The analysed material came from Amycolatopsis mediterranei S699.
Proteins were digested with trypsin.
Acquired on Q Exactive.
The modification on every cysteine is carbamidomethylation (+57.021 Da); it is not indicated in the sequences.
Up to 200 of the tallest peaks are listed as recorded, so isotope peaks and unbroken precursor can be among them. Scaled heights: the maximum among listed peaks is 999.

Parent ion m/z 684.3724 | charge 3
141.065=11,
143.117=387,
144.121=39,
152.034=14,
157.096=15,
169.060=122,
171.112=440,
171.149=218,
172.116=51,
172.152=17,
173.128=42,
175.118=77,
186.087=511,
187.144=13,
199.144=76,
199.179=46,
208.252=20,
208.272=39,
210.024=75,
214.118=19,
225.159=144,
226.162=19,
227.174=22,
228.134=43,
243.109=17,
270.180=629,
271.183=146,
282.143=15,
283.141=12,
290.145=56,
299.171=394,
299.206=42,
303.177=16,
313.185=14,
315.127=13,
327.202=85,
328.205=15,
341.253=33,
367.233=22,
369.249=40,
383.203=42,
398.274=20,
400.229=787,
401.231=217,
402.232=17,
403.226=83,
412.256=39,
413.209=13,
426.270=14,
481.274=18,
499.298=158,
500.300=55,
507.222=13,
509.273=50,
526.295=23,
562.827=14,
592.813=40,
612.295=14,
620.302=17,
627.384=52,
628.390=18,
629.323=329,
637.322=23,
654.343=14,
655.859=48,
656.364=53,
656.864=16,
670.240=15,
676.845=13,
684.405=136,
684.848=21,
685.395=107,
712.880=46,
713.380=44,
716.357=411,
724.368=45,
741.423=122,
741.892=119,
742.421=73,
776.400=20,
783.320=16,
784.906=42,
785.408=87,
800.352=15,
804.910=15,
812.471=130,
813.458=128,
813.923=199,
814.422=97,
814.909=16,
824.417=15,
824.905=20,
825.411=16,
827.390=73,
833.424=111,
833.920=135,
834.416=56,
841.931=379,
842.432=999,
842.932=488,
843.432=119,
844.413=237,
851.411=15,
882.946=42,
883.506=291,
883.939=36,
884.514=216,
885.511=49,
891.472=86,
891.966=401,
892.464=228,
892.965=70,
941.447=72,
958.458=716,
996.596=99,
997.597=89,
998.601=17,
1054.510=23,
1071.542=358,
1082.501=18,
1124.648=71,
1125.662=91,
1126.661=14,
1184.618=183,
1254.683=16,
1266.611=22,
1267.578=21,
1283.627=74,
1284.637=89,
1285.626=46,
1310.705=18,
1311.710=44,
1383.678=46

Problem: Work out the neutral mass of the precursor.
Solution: 2050.095 Da, from (m/z − 1.00728) × 3.

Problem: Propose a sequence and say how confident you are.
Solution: GIVVGGSGNGEQIAANKVPGAR (99%)

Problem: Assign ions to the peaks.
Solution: y1 at 175.118; y3 at 303.177; y4 at 400.229; y5 at 499.298; y6 at 627.384; y8 at 812.471; y9 at 883.506; y10 at 996.596; y11 at 1124.648; y11++ at 562.827; y13 at 1310.705; y13++ at 655.859; y14++ at 712.880; y16++ at 784.906; y18++ at 841.931; y19++ at 891.472; b2 at 171.112; b3 at 270.180; b4 at 369.249; b5 at 426.270; y4-NH3 at 383.203; y16-NH3++ at 776.400; y17-NH3++ at 804.910; y18-NH3++ at 833.424; y19-NH3++ at 882.946; b9-NH3 at 724.368; a2 at 143.117; a4 at 341.253; a5 at 398.274; internal-VGG at 214.118; internal-QIA at 313.185; internal-GEQ at 315.127; a2 iso1 at 144.121; b2 iso1 at 172.116; b3 iso1 at 271.183; y4 iso1 at 401.231; y4 iso2 at 402.232; y5 iso1 at 500.300; y6 iso1 at 628.390; y13++ iso1 at 656.364; y13++ iso2 at 656.864; y14++ iso1 at 713.380; y18-NH3++ iso1 at 833.920; y18-NH3++ iso2 at 834.416; y9 iso1 at 884.514; y9 iso2 at 885.511; y10 iso1 at 997.597; y10 iso2 at 998.601

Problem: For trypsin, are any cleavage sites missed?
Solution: 1 skipped, after K17.

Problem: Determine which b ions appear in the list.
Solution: b2, b3, b4 and b5.